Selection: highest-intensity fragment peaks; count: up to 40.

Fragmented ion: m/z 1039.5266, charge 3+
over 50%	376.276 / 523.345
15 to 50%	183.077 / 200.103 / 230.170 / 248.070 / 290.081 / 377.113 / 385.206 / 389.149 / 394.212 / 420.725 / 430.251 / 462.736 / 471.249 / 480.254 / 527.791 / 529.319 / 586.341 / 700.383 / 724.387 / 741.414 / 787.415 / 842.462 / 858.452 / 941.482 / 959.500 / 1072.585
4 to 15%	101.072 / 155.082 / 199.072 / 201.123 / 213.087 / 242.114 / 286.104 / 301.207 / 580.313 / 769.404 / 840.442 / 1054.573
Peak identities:
mz,ion
376.28,y1
523.35,y2
842.46,y4
230.17,intact tag
941.48,b8-H2O
200.10,int AQ
700.38,b5
959.50,b8
858.45,b7
430.25,b2
290.08,int C(+57.02)E
741.41,y3
529.32,b3
377.11,int SC(+57.02)E
248.07,int SC(+57.02)
1072.59,b9
787.42,b6
586.34,b4
724.39,y3-NH3
389.15,int C(+57.02)EV
1054.57,b9-H2O
201.12,int LS
301.21,b1
101.07,Imm-Q
840.44,b7-H2O
769.40,b6-H2O
Rank 1: (+229.16)-AEVGNSATLSC(+57.02)EVAQAQTEVTW(+31.99)FK(+229.16) (90%)
Modified residues: a TMT 6/10/11-plex tag on the N-terminus, carbamidomethylation on C11, dioxidation on W22 and a TMT 6/10/11-plex tag on K24
Calculated monoisotopic mass: 3115.5538 Da
Precursor error: +1.3 ppm
Matched intensity: 75%
Backbone bonds with an ion: 13 of 23
From protein: Obscurin (Obscn, A2AAJ9)
Species: Mus musculus
Measured neutral mass: 3115.558 Da
Residues the ladder does not order: S10-V20

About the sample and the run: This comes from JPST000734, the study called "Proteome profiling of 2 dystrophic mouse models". This sample is of Mus musculus origin. Sample details: strain: C57BL/6 background; material: tibialis anterior muscle; health: mixed: healthy and Duchenne muscular dystrophy models; time: 80 weeks of age; multiplexed genotypes: wild type, mdx, mdx52 (3 mice each); fraction: IEF fraction 31. Protein cleavage by trypsin. Fragmentation was carried out by HCD, with Q Exactive as the instrument.